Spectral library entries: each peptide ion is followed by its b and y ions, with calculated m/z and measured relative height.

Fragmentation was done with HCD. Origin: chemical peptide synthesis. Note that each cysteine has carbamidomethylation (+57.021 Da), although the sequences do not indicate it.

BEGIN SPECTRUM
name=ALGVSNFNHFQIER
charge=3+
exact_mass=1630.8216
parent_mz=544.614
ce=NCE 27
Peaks
pic 175.119 / 30 "y1"
pic 185.128 / 200 "b2"
pic 242.150 / 90 "b3"
pic 304.162 / 20 "y2"
pic 341.218 / 20 "b4"
pic 417.246 / 20 "y3"
pic 472.241 / 10 "y7++"
pic 545.304 / 30 "y4"
pic 545.775 / 30 "y8++"
pic 602.797 / 60 "y9++"
pic 646.313 / 430 "y10++"
pic 692.373 / 40 "y5"
pic 695.847 / 80 "y11++"
pic 724.357 / 999 "y12++"
pic 780.900 / 20 "y13++"
pic 829.432 / 20 "y6"
pic 943.474 / 20 "y7"
END SPECTRUM

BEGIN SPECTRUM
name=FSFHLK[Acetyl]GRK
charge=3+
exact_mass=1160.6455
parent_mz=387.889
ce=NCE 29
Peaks
pic 235.108 / 60 "b2"
pic 322.216 / 50 "y5++"
pic 360.235 / 110 "y3"
pic 390.746 / 769 "y6++"
pic 464.280 / 290 "y7++"
pic 507.796 / 999 "y8++"
pic 530.341 / 270 "y4"
pic 643.425 / 480 "y5"
pic 780.484 / 140 "y6"
END SPECTRUM

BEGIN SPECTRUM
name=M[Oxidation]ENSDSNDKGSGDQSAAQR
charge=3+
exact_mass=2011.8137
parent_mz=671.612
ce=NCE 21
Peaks
pic 277.085 / 400 "b2"
pic 532.284 / 200 "y5"
pic 677.247 / 200 "b13++"
pic 710.824 / 599 "y14++"
pic 768.338 / 400 "y15++"
pic 811.854 / 599 "y16++"
pic 868.875 / 999 "y17++"
END SPECTRUM

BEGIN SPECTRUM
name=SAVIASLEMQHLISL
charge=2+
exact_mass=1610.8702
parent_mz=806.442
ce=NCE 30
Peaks
pic 110.071 / 40 "H immonium"
pic 132.102 / 110 "y1"
pic 159.076 / 240 "b2"
pic 219.134 / 330 "y2"
pic 258.145 / 999 "b3"
pic 332.218 / 30 "y3"
pic 371.229 / 260 "b4"
pic 442.266 / 160 "b5"
pic 529.298 / 70 "b6"
pic 582.361 / 130 "y5"
pic 584.295 / 120 "b11++"
pic 771.425 / 50 "b8"
pic 841.460 / 40 "y7"
pic 902.465 / 30 "b9"
pic 970.503 / 90 "y8"
pic 1030.524 / 20 "b10"
pic 1083.587 / 60 "y9"
pic 1167.583 / 90 "b11"
pic 1170.619 / 150 "y10"
pic 1241.656 / 200 "y11"
pic 1280.667 / 180 "b12"
pic 1354.740 / 70 "y12"
pic 1393.751 / 100 "b13"
END SPECTRUM

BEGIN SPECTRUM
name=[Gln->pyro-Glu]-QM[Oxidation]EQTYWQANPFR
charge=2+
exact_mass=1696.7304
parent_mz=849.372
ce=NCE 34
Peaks
pic 175.119 / 340 "y1"
pic 259.075 / 460 "b2"
pic 322.187 / 110 "y2"
pic 388.117 / 220 "b3"
pic 419.240 / 889 "y3"
pic 516.176 / 70 "b4"
pic 533.283 / 430 "y4"
pic 604.320 / 519 "y5"
pic 617.224 / 290 "b5"
pic 732.379 / 639 "y6"
pic 918.458 / 999 "y7"
pic 966.366 / 50 "b7"
pic 1081.521 / 579 "y8"
pic 1182.569 / 400 "y9"
END SPECTRUM

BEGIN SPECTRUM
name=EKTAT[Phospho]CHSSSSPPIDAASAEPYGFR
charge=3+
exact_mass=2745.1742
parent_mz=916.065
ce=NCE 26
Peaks
pic 175.119 / 20 "y1"
pic 359.193 / 20 "b3"
pic 379.209 / 20 "y3"
pic 541.702 / 20 "b9++"
pic 628.734 / 40 "b11++"
pic 639.325 / 300 "y5"
pic 677.261 / 50 "b12++"
pic 697.341 / 40 "y13++"
pic 725.787 / 40 "b13++"
pic 745.867 / 999 "y14++"
pic 768.367 / 190 "y6"
pic 782.329 / 90 "b14++"
pic 789.383 / 50 "y15++"
pic 839.405 / 210 "y7"
pic 839.843 / 130 "b15++"
pic 875.361 / 120 "b16++"
pic 926.437 / 490 "y8"
pic 954.396 / 40 "b18++"
pic 988.461 / 30 "y19++"
pic 989.914 / 30 "b19++"
pic 997.474 / 260 "y9"
pic 1054.436 / 90 "b20++"
pic 1068.511 / 230 "y10"
pic 1183.538 / 290 "y11"
pic 1245.026 / 30 "y23++"
pic 1256.461 / 90 "b11"
pic 1296.622 / 60 "y12"
pic 1393.675 / 150 "y13"
pic 1490.727 / 50 "y14"
END SPECTRUM